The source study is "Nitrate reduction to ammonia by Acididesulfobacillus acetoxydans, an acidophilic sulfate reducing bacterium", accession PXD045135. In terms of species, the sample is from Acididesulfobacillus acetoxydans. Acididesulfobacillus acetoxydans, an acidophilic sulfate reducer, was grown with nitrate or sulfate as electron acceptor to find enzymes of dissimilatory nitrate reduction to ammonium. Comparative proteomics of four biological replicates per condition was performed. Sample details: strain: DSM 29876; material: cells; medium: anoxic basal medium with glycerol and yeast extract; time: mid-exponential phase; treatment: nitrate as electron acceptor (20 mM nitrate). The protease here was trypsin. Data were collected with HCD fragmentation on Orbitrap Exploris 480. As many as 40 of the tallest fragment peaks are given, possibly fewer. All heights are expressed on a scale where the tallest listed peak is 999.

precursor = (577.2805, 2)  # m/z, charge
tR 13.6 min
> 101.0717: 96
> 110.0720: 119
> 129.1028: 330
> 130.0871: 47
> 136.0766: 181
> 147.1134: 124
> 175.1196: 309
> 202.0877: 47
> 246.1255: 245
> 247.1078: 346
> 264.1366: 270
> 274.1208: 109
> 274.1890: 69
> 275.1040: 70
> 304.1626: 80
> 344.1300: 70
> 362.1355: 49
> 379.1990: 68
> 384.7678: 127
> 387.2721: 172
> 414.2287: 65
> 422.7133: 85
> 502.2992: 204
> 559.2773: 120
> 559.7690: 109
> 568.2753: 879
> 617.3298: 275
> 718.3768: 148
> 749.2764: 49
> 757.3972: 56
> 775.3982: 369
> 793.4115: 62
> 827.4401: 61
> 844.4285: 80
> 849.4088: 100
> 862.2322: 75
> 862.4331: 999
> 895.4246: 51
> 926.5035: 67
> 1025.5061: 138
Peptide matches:
1) QYSGTDDLVR [99%]
Modified residues: none
Monoisotopic mass: 1152.5411 Da
Mass error: +4.6 ppm
Bond coverage: 9 of 9
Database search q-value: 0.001
From protein: Formylmethanofuran dehydrogenase subunit E (DEACI_1919, A0A8S0Y2V8)
Protein positions: 86-95
Organism: Acididesulfobacillus acetoxydans
Cleavage: one end was not made by the enzyme
Residues the ladder does not order: none
Ion assignments: y8 (862.4331) | precursor-H2O^2 (568.2753) | y7 (775.3982) | y1 (175.1196) | y5 (617.3298) | a2 (264.1366) | y4 (502.2992) | Y immonium (136.0766) | y3 (387.2721) | y6 (718.3768) | y9 (1025.5061) | b2-H2O (274.1208) | a1 (101.0717) | y8-H2O^2 (422.7133) | y8-H2O (844.4285) | b2-NH3 (275.1040) | y2 (274.1890) | y7-H2O^2 (379.1990) | y7-H2O (757.3972) | b3-NH3 (362.1355) | b7-H2O (749.2764)